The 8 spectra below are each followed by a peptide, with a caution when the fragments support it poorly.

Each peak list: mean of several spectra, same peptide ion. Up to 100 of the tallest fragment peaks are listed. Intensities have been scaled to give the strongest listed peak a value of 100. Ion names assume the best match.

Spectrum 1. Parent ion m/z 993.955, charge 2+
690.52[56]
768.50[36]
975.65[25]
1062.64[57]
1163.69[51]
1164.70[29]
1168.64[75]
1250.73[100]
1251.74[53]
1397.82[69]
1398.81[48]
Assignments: y(6) at 690.52; y(9) +DAV at 975.65; y(10) +S at 1062.64; y(11) +T at 1163.69; y(12) +S at 1250.73; y(13) +F at 1397.82; y(11) 13C at 1164.70; y(12) 13C at 1251.74; y(13) 13C at 1398.81
Top candidate: EDDTEFSTSDAVTELTVK
ID confidence: 90%
Monoisotopic mass: 1985.8953 Da
Residues whose order the peaks leave open: E1-E5, D10-V12, T13-K18

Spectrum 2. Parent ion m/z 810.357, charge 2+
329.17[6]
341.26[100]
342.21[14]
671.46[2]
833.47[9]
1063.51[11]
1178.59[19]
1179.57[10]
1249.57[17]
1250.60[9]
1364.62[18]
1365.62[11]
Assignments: y(3) +PPK at 341.26; y(7) at 833.47; y(9) +DD at 1063.51; y(10) +D at 1178.59; y(11) +A at 1249.57; y(12) +D at 1364.62; y(10) 13C at 1179.57; y(11) 13C at 1250.60; y(12) 13C at 1365.62
Top candidate: AALDADDDYEAEPPK
ID confidence: 90%
Monoisotopic mass: 1618.6999 Da
Residues whose order the peaks leave open: A1-L3, Y9-E12, P13-K15

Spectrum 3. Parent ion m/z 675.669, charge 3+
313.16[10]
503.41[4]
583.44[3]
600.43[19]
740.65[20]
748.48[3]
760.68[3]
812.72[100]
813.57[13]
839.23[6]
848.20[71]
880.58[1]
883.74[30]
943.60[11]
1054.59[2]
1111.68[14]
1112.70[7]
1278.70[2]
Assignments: y(4) at 503.41; y(5) +P at 600.43; y(8) +PVF at 943.60; y(10) +PA at 1111.68; y(13)^2 +PDR at 740.65; y(15)^2 +SG at 812.72; y(16)^2 +A at 848.20; y(17)^2 +A at 883.74; b(14) at 1278.70; y(16)-H2O^2 at 839.23; b(4)-H2O at 313.16; a(12) at 1054.59; y(10) 13C at 1112.70
Top candidate: DGSAASGPDRPAPVFPAWAR
ID confidence: 90%
Monoisotopic mass: 2023.9864 Da
Residues whose order the peaks leave open: D1-S3, S6-G7, P8-R10, P11-A12, P13-V14, A17-R20

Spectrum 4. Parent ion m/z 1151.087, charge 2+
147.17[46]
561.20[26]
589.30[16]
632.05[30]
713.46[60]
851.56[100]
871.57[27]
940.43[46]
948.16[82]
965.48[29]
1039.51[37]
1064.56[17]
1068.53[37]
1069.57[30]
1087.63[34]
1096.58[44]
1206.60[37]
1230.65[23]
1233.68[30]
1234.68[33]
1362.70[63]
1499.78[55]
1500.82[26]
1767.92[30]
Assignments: y(1) +K at 147.17; y(8) at 1039.51; y(9) +G at 1096.58; y(10) +H at 1233.68; b(6) at 561.20; b(9) +EIH at 940.43; b(11) +GA at 1068.53; b(13)^2 +HG at 632.05; b(14)^2 +Y at 713.46; b(18)^2 at 948.16; b(11) 13C at 1069.57
Top candidate: AGFDGIEIHGAHGYLIDQFLK
ID confidence: 90%
Monoisotopic mass: 2300.1590 Da
Residues whose order the peaks leave open: A1-I6, E7-H9, G10-A11, L15-Q18, F19-L20

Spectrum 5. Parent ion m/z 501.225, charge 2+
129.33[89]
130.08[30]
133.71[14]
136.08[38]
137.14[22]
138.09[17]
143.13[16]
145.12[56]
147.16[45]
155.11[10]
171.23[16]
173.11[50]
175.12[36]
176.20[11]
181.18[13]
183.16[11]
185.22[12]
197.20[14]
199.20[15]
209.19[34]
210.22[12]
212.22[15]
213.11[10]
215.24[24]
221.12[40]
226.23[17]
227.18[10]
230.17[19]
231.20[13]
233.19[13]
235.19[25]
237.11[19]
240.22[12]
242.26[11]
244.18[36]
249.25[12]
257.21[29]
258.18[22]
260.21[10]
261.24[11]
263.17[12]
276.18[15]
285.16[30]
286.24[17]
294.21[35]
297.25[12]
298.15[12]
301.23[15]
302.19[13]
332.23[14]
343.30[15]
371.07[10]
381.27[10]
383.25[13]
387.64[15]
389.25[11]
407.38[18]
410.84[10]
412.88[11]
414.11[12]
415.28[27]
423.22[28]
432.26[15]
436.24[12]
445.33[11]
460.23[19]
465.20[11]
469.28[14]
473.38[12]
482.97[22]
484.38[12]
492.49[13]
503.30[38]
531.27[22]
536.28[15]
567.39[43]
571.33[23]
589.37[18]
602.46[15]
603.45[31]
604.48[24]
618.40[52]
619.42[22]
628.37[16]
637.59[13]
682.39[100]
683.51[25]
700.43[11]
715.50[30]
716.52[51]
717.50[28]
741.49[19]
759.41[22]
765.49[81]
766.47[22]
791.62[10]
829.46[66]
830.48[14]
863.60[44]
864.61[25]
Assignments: y(1) +K at 147.16; y(2) +M[Oxidation] at 294.21; y(3) +L at 407.38; y(4) +C[Carbamidomethyl] at 567.39; y(5) +D at 682.39; y(6) +F at 829.46; b(2) +AT at 173.11; y(2)-H2O at 276.18; y(3)-H2O at 389.25; b(2)-H2O at 155.11; a(2) at 145.12; parent-H2O^2 at 492.49; y(5) 13C at 683.51; y(6) 13C at 830.48
Top candidate: ATFDC[Carbamidomethyl]LM[Oxidation]K
ID confidence: 99%
Monoisotopic mass: 1000.4358 Da
Residues whose order the peaks leave open: A1-T2

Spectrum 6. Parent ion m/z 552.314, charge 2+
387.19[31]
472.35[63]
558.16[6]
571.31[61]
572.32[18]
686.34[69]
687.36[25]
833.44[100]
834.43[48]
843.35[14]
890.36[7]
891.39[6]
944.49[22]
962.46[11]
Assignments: y(3) +IVR at 387.19; y(5) +AL at 571.31; y(6) +D at 686.34; y(7) +F at 833.44; y(8)-NH3 at 944.49; y(8)-H2O^2 at 472.35; y(5) 13C at 572.32; y(6) 13C at 687.36; y(7) 13C at 834.43
Top candidate: AAQFDALIVR
ID confidence: 90%
Monoisotopic mass: 1102.6135 Da
Residues whose order the peaks leave open: A1-Q3, A6-L7, I8-R10

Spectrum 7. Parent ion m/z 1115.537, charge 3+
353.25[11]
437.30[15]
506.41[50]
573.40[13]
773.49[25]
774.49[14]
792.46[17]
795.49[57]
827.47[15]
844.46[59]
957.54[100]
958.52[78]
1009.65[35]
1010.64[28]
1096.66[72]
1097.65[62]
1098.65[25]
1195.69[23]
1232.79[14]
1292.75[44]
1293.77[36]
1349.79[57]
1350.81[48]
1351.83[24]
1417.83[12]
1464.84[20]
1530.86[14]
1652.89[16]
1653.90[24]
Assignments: y(4) at 506.41; y(7) +SSD at 795.49; y(9) +TL at 1009.65; y(10) +S at 1096.66; y(11) +V at 1195.69; y(12) +P at 1292.75; y(13) +G at 1349.79; y(14) +D at 1464.84; y(16) +TS at 1652.89; b(6) at 773.49; b(7) +A at 844.46; b(8) +I at 957.54; b(6) 13C at 774.49; b(8) 13C at 958.52; y(10) 13C at 1097.65; y(12) 13C at 1293.77; y(13) 13C at 1350.81
Top candidate: EYEVHDAIPASIGFYTSDGPVSTLSSDALFR
ID confidence: 90%
Monoisotopic mass: 3343.5885 Da
Residues whose order the peaks leave open: E1-D6, P9-Y15, T16-S17, T23-L24, S25-D27, A28-R31

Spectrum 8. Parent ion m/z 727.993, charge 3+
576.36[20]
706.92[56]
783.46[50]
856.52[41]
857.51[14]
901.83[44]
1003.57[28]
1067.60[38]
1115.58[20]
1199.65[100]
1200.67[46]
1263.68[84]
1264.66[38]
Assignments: y(6) at 783.46; y(8) +FH at 1067.60; y(10) +PV at 1263.68; b(10) at 1115.58; y(10) 13C at 1264.66
Top candidate: DSIDSTHYPVFHQM[Oxidation]EGFR
ID confidence: 60%

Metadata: The specimen is from Zea mays. Precursor fragmentation: HCD. Fragment tolerance: 0.5 m/z.